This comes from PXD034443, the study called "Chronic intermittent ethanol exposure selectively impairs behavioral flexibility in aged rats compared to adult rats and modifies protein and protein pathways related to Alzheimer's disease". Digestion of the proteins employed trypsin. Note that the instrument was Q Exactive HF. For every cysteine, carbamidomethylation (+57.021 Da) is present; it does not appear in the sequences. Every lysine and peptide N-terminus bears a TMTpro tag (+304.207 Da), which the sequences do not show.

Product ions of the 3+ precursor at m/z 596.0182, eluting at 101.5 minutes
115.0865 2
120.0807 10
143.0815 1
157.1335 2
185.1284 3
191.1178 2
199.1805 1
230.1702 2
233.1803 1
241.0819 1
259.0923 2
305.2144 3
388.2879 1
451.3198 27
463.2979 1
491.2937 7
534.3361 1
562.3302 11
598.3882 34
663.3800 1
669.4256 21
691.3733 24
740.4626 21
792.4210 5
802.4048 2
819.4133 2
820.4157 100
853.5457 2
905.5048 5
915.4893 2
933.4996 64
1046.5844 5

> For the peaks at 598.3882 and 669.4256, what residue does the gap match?
The separation is 71.0374, consistent with alanine (A) at residue mass 71.0371.

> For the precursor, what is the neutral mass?
With 1.00728 as the proton mass, (m/z − 1.00728) × 3 = 1785.033 Da.

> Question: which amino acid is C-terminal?
Lysine, written K.

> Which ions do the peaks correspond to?
y1 +K at 451.32, y2 +F at 598.39, y3 +A at 669.43, y4 +A at 740.46, y5 +I at 853.55, b1 +W at 491.29, b2 +A at 562.33, b3 +E at 691.37, b4 +E at 820.42, b5 +L at 933.50, b6 +I at 1046.58, b4-H2O at 802.40, b5-H2O at 915.49, a1 at 463.30, a2 at 534.34, a3 at 663.38, a4 at 792.42, a5 at 905.50, internal AA-CO at 115.09, internal AA at 143.08, internal IA-CO at 157.13, internal IA at 185.13, internal EE-H2O at 241.08, internal EE at 259.09, immonium F at 120.08, tag ion at 305.21

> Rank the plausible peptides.
WAEELIAAFK (prob. 99%)

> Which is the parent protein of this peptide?
Citramalyl-CoA lyase, mitochondrial (Clybl, Q5I0K3), residues 291 to 300.

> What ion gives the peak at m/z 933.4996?
mz=933.4996; ion=b5; description=the first 5 residues (WAEEL), charge 1+